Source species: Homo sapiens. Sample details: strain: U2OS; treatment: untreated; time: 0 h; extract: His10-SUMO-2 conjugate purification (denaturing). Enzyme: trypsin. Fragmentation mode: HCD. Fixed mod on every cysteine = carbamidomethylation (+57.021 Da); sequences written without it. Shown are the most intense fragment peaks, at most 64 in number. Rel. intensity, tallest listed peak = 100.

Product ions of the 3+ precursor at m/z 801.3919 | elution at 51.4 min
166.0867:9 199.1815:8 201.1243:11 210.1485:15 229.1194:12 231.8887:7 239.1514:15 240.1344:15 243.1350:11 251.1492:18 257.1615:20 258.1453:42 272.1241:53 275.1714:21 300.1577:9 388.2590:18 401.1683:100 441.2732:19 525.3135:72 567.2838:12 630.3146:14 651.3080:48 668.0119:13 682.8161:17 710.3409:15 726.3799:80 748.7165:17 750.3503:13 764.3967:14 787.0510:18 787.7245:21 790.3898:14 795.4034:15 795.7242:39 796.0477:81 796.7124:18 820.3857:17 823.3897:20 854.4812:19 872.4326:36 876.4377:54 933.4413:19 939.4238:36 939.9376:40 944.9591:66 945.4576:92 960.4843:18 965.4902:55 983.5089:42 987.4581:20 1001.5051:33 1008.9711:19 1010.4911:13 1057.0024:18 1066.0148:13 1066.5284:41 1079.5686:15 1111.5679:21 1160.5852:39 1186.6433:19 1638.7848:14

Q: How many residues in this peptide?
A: 20 amino acid residues.

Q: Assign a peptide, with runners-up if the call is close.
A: [Carbamyl]-DIELHLESSSHQETLDHIQK
Reliability: 99%

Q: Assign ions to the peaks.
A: 201.1243 = internal-LD-28, 229.1194 = internal-LD, 243.1350 = internal-IE, 251.1492 = internal-LH, 257.1615 = y2-18, 258.1453 = y2-17, 272.1241 = b2, 275.1714 = y2, 388.2590 = y3, 401.1683 = b3, 525.3135 = y4, 651.3080 = b5, 710.3409 = b12^2+, 748.7165 = y19^3+, 764.3967 = b6, 795.7242 = p-17^3+, 854.4812 = y7, 876.4377 = y15^2+, 939.4238 = b16^2+, 944.9591 = y16^2+, 945.4576 = y16^2+ isotope, 965.4902 = y8-18, 983.5089 = y8, 1001.5051 = y17^2+, 1057.0024 = y18-18^2+, 1066.0148 = y18^2+, 1111.5679 = y9, 1638.7848 = y14